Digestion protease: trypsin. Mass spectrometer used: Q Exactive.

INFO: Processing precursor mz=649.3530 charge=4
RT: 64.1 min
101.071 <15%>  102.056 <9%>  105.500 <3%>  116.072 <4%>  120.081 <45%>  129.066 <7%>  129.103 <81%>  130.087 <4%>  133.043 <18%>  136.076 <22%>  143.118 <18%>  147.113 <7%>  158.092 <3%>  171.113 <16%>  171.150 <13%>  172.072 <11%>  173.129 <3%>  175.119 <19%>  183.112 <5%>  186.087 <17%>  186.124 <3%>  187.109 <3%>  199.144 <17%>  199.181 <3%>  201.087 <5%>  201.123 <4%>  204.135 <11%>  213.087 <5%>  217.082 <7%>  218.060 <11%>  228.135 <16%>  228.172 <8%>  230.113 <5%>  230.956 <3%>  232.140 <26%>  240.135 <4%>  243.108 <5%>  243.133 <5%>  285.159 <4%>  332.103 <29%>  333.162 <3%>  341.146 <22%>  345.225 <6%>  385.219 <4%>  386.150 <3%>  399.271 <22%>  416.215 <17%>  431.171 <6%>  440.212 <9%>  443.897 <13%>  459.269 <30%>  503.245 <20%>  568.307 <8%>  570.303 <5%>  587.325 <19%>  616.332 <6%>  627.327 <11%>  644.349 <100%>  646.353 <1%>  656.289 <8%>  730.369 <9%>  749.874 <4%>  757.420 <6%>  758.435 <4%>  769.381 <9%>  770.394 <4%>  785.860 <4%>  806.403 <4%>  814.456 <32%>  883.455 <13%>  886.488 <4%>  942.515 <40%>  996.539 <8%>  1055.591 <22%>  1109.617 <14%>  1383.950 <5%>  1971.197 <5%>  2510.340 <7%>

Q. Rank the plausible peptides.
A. VKPDQVSELIC[Carbamidomethyl]GNVLGAGLGQNIGR (98%)

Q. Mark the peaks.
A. y6 (644.349) | y10 (942.515) | y8 (814.456) | y4 (459.269) | internal C[Carbamidomethyl]GN (332.103) | y2 (232.140) | internal PDQ (341.146) | y11 (1055.591) | y5 (587.325) | y1 (175.119) | immonium C(cam) (133.043) | internal GAG (186.087) | internal GLG (228.135) | immonium Q (101.071) | b10 (1109.617) | b8 (883.455) | y6-NH3 (627.327) | immonium E (102.056) | internal PDQV (440.212) | b9 (996.539) | b5 (568.307) | internal PDQVSE (656.289) | b2 (228.172) | internal C[Carbamidomethyl]GNV (431.171) | y3 (345.225) | y7 (757.420) | y5-NH3 (570.303) | b14 2+ (770.394) | y1-NH3 (158.092)

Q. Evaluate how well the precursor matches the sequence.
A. Since the calculated m/z is 649.3484, the error works out to +7.0 ppm.

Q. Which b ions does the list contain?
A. b2, b5, b8, b9, b10 and b14.

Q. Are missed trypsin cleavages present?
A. No.